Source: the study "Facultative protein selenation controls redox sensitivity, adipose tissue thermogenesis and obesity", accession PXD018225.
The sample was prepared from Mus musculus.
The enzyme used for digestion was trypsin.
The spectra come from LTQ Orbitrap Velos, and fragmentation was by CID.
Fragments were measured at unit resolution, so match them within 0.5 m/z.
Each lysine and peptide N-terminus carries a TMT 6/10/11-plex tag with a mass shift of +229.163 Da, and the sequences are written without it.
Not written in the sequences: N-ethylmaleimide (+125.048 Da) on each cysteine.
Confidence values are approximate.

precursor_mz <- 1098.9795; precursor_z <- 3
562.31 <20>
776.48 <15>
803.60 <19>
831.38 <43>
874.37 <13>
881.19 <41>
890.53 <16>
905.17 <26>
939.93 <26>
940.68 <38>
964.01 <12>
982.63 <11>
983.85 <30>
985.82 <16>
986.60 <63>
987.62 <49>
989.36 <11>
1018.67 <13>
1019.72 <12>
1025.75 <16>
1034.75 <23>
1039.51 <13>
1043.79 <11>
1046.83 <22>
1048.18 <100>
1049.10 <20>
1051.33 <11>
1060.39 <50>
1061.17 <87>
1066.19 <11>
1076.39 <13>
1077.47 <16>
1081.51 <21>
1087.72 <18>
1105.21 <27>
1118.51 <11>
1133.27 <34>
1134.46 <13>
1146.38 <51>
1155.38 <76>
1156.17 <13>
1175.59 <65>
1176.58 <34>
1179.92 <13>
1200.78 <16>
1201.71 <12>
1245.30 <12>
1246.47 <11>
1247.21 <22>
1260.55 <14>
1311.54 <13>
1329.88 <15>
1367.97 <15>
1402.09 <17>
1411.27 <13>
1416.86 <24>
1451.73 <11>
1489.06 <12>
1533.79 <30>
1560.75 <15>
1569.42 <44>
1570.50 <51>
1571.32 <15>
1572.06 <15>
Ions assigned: y3 at 562.31 | y5 at 776.48 | b3 at 803.60 | b9++ or y19+++ at 831.38 | b4 or b18+++ at 874.37 | b11++ at 939.93 | b12++ at 983.85 | y7 at 986.60 | y7 isotope at 987.62 | b13++ at 1048.18 | b5 or y16++ at 1060.39 | y8 at 1087.72 | y17++ at 1118.51 | b15-H2O++ at 1146.38 | b15++ at 1155.38 | b6 at 1175.59 | b6 isotope at 1176.58 | y9 at 1200.78 | y9 isotope at 1201.71 | y19++ at 1247.21 | b17++ at 1260.55 | y20++ at 1311.54 | y10 at 1329.88 | b20++ at 1411.27 | y11 at 1416.86
Sequences that fit:
1. SKEAWDAGKFASEITPITISVK [confident, 99%]
PTMs: only the fixed ones; Precursor mass error: +3.6 ppm; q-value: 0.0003; Protein: Acetyl-CoA acetyltransferase, mitochondrial (Acat1, Q8QZT1); Residues: 219-240; Taxon: Mus musculus; Residues the ladder does not order: S1-K2, A4-W5, A7-A11, P16-I17, T18-I19, V21-K22